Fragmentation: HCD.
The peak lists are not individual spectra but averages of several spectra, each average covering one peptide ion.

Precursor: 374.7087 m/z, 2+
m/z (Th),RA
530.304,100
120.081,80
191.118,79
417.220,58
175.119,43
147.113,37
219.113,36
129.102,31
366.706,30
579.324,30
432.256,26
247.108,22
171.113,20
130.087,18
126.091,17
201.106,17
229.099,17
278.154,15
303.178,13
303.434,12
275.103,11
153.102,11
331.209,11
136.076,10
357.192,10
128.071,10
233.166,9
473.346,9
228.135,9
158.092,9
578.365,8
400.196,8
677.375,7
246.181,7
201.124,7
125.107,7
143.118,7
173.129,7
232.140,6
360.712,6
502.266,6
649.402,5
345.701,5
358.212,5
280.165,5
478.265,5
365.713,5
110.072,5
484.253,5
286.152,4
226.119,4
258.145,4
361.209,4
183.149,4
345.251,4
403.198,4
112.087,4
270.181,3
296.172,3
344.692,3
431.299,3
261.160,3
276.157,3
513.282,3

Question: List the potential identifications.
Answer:
1. AFLNAGR (prob. 99%)

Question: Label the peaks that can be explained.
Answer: 112.087 = imm. R-NH3, 120.081 = imm. F, 158.092 = y1-NH3, 175.119 = y1, 191.118 = a2, 219.113 = b2, 228.135 = int(LN), 232.140 = y2, 233.166 = int(FL-CO), 261.160 = int(FL), 286.152 = y3-NH3, 303.178 = y3, 400.196 = y4-NH3, 417.220 = y4, 513.282 = y5-NH3, 530.304 = y5, 677.375 = y6

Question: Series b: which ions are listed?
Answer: b2.

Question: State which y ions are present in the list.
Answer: y1, y2, y3, y4, y5 and y6.

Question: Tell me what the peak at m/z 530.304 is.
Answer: That's y5 at m/z 530.304, in other words the last 5 residues (LNAGR), charge 1+.